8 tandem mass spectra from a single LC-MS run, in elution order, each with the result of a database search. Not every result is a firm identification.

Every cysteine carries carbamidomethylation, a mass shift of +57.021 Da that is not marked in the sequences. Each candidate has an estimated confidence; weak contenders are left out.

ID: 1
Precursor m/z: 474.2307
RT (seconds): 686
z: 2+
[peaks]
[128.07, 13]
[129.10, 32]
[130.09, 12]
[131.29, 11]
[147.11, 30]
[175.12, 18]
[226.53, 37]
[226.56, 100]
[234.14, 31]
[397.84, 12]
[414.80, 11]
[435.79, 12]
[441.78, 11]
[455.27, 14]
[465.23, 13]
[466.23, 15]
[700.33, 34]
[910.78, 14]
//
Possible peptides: unassigned

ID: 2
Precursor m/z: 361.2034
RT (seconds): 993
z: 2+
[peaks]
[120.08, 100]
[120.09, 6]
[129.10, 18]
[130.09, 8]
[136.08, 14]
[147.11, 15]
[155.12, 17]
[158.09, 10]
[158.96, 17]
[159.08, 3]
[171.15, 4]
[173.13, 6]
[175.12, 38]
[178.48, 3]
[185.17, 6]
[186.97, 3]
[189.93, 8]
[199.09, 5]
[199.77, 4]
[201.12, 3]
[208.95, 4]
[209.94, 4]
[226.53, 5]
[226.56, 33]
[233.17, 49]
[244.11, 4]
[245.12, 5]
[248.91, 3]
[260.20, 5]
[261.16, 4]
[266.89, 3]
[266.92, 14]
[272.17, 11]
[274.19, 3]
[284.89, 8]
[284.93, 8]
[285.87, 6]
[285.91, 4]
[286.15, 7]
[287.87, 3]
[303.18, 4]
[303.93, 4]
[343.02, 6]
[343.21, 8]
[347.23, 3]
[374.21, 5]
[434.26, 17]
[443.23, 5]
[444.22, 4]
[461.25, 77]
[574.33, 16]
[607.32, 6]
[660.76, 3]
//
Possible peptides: no confident match

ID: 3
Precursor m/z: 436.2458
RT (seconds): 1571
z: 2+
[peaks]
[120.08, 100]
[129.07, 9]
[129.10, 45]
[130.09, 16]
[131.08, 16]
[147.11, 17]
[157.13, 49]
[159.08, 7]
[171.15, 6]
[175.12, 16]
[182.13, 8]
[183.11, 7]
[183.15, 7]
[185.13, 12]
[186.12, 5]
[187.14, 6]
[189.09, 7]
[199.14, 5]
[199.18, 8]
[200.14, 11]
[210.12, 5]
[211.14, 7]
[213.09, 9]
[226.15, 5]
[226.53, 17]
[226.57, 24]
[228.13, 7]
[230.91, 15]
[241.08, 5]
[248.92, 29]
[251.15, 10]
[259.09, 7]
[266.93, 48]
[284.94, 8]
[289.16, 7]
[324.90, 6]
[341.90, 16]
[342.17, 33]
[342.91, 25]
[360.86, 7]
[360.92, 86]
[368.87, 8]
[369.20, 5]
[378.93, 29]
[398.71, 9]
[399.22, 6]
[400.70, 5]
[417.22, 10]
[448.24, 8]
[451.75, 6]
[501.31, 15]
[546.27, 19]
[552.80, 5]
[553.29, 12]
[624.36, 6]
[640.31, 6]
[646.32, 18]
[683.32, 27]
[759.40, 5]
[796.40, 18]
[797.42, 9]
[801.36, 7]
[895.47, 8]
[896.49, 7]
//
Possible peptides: no reliable match

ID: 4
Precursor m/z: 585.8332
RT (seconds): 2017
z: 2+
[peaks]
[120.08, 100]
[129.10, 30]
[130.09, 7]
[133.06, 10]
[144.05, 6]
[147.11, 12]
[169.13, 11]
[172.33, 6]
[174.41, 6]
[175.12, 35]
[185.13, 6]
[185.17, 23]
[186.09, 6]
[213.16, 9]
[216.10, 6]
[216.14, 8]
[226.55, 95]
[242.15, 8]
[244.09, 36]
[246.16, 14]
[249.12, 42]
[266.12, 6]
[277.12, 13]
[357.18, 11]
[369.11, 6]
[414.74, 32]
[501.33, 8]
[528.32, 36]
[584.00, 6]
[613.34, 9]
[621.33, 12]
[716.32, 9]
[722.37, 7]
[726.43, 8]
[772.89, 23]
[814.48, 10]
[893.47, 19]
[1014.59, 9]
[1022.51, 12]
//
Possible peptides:
#1 DQLALEVARR 0.80
Explained peaks: {"175.12": "y1", "501.33": "y4", "814.48": "y7", "528.32": "y9^2+", "244.09": "b2", "357.18": "b3", "613.34": "y5-17", "726.43": "y6-17", "216.10": "a2"}

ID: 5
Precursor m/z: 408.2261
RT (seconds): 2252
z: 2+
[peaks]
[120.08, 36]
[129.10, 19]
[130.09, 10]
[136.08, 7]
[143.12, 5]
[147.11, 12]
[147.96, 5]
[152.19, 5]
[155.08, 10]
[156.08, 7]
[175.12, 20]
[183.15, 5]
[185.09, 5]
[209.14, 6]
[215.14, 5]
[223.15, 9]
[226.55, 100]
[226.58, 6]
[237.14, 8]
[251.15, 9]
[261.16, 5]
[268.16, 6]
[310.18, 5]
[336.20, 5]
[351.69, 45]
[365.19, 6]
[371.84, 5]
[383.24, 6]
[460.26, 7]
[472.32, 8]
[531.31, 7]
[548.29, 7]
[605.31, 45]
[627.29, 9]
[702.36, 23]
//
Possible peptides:
#1 IPGLMER 0.85
Precursor mass error: +0.7 ppm
Order not shown by the fragments: L4-E6
Explained peaks: {"175.12": "y1", "548.29": "y4", "605.31": "y5", "702.36": "y6", "351.69": "y6^2+", "183.15": "a2"}

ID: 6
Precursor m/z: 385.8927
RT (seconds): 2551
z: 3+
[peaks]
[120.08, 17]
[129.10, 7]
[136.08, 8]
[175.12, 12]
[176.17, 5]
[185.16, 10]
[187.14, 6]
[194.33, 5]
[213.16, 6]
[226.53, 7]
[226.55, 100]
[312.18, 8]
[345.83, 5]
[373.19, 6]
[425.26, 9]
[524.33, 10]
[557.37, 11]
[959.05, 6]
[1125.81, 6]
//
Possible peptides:
#1 QYVLQVLHR 0.90
Precursor mass error: +0.2 ppm
Order not shown by the fragments: Q1-Q5
Explained peaks: {"175.12": "y1", "312.18": "y2", "425.26": "y3", "524.33": "y4", "373.19": "b3-18", "136.08": "Y immonium"}

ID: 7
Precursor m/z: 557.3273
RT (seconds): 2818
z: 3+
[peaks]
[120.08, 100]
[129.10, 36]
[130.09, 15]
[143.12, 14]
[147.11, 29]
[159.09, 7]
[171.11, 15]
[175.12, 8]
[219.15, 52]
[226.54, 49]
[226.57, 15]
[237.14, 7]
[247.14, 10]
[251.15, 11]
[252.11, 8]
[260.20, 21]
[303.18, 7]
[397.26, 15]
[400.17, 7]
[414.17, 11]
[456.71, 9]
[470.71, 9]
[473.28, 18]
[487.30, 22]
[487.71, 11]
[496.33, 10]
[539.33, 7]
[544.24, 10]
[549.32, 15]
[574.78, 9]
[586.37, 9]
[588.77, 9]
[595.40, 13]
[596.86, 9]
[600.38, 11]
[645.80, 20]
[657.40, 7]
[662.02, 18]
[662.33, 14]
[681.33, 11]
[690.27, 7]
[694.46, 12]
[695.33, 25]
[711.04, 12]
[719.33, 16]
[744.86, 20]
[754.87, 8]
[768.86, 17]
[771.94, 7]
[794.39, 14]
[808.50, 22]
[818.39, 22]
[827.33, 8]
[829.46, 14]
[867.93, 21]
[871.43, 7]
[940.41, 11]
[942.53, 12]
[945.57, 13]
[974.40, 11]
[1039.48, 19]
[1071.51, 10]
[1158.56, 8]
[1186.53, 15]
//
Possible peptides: unassigned

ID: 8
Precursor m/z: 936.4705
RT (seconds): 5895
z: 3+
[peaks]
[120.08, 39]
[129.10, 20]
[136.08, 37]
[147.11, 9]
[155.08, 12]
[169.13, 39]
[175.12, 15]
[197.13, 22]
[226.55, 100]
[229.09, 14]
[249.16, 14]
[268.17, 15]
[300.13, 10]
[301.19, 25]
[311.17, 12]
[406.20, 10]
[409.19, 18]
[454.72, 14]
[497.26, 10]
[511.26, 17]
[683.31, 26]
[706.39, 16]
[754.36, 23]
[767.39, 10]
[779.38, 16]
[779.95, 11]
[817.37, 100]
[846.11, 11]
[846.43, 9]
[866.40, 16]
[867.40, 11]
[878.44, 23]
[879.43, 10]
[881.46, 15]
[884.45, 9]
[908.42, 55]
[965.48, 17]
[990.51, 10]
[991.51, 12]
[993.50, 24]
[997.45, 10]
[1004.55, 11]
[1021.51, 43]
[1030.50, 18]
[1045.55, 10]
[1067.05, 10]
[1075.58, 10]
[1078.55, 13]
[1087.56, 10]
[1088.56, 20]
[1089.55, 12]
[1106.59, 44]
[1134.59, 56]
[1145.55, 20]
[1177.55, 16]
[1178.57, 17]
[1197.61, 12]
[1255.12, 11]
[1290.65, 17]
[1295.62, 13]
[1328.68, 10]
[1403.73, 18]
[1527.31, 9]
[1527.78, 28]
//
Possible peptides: not identified

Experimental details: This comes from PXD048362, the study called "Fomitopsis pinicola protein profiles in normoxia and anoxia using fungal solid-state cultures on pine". The sample comes from Fomitopsis pinicola. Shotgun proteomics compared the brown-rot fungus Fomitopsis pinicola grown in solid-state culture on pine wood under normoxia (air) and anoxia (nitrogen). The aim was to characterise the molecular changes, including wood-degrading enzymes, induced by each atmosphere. Proteolysis was carried out with trypsin. Spectra were acquired on Orbitrap Exploris 480.